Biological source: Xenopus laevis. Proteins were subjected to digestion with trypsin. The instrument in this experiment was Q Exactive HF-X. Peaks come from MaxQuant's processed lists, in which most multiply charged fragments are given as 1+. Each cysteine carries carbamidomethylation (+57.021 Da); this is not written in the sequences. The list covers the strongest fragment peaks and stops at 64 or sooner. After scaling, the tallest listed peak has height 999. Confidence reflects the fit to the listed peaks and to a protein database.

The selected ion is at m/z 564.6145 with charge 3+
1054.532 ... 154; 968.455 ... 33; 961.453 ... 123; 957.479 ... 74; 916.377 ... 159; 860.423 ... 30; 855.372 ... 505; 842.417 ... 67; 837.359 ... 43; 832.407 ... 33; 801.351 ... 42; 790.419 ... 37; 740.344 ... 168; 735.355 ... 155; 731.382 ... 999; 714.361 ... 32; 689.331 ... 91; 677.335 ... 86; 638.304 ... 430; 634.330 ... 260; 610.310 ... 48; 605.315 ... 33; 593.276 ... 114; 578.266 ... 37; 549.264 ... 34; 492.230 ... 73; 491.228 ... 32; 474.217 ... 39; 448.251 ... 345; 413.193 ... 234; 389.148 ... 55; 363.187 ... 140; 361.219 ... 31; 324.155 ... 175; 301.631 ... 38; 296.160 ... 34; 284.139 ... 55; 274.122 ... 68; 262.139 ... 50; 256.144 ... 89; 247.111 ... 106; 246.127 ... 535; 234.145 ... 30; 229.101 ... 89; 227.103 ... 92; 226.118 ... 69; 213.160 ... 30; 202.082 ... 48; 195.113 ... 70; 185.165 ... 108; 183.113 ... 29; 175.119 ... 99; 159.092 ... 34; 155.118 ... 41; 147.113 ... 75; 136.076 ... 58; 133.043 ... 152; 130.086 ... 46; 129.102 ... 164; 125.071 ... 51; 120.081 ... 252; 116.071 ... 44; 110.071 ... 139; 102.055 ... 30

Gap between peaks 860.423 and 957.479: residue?
Gap: 97.056 | Match: proline (P) | Residue mass: 97.053

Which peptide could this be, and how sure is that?
1. FQHPQPPEPWSSVR [99%]

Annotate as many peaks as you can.
imm. E (102.055), imm. H (110.071), imm. F (120.081), imm. W (159.092), y1 (175.119), internal PP (195.113), internal PQ (226.118), internal PE (227.103), b4-NH3^2 (247.111), internal PW-CO (256.144), internal PW (284.139), internal PPE (324.155), y3 (361.219), b3 (413.193), y4 (448.251), b4-H2O (492.230), internal PQPPE (549.264), a5 (610.310), y5 (634.330), b5 (638.304), y6-NH3 (714.361), y6 (731.382), b6 (735.355), b7 (832.407), y7-H2O (842.417), y7 (860.423), y8 (957.479), b8 (961.453), y9 (1054.532)